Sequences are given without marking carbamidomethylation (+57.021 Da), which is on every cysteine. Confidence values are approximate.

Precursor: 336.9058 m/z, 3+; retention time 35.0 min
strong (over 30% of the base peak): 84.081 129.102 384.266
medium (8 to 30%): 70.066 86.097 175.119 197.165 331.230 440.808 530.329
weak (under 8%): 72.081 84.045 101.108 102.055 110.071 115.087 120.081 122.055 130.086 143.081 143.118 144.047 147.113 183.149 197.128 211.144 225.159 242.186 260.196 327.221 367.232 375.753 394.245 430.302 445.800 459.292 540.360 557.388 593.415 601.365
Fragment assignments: 70.066 [immonium P], 84.081 [immonium K-NH3], 86.097 [immonium L/I], 101.108 [a_1], 175.119 [y_1], 183.149 [internal-IP-CO], 211.144 [internal-IP], 225.159 [b_2-NH3], 242.186 [b_2], 331.230 [p-NH3+++], 375.753 [y_6-NH3++], 384.266 [y_6++], 440.808 [y_7++], 540.360 [y_4-NH3], 557.388 [y_4], 593.415 [internal-PIIIR]
Ranking:
#1 KIPIIIRR: 98%
Calculated mass: 1007.6968 Da | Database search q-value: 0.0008 | Protein match: DNA-directed RNA polymerases I, II, and III subunit RPABC2 (POLR2F, P61218)

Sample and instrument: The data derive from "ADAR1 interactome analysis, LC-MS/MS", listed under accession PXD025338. Biological source: Homo sapiens. Sample details: strain: HEK-293T; material: cells. The digesting enzyme was trypsin. The instrument in this experiment was Q Exactive; ions were fragmented by HCD.